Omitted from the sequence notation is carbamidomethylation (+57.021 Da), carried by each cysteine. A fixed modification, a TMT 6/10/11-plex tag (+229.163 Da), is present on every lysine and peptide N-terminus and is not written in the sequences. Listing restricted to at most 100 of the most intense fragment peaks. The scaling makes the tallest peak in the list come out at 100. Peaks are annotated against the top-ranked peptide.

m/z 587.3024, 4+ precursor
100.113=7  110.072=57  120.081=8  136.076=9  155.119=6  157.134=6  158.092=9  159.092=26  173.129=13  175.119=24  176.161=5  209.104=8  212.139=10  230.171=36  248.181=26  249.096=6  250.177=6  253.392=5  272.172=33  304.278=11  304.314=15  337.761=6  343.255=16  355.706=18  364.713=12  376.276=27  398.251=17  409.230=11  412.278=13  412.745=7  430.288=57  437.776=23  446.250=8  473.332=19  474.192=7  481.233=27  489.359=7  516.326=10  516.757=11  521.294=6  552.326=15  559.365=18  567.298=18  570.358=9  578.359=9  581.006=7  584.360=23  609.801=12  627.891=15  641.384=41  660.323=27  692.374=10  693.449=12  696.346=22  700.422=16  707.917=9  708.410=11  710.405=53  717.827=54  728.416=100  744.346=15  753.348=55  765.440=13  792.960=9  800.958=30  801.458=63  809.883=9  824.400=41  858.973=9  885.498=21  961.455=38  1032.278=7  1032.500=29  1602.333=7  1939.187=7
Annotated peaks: 175.119 -> y1, 272.172 -> y2, 409.230 -> y3, 567.298 -> y5, 696.346 -> y6, 824.400 -> y7, 961.455 -> y8, 481.233 -> y8++, 1032.500 -> y9, 516.757 -> y9++, 609.801 -> y10++, 660.323 -> y11++, 717.827 -> y12++, 753.348 -> y13++, 809.883 -> y14++, 343.255 -> b1, 430.288 -> b2, 584.360 -> b4, 641.384 -> b5, 728.416 -> b6, 158.092 -> y1-NH3, 744.346 -> y13-H2O++, 412.278 -> b2-H2O, 710.405 -> b6-H2O, 700.422 -> a6, 209.104 -> internal-AH, 110.072 -> immonium H, 159.092 -> immonium W, 230.171 -> whole tag
Proposed peptide: LSPGGSLADTWAHQEGTHPR [99%]
Molecular formula: C99[13C]4H157N30[15N]O32
Calculated monoisotopic mass: 2345.1715 Da
Error: +3.8 ppm
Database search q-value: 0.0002
Species: Rattus norvegicus

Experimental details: organism=Rattus norvegicus. Experimental condition: material: adenohypophysis; multiplexed conditions: negative control and GnRH (gonadorelin) treated. The protease used was trypsin. The peptide ions were fragmented by HCD; the mass spectrometer was Q Exactive HF.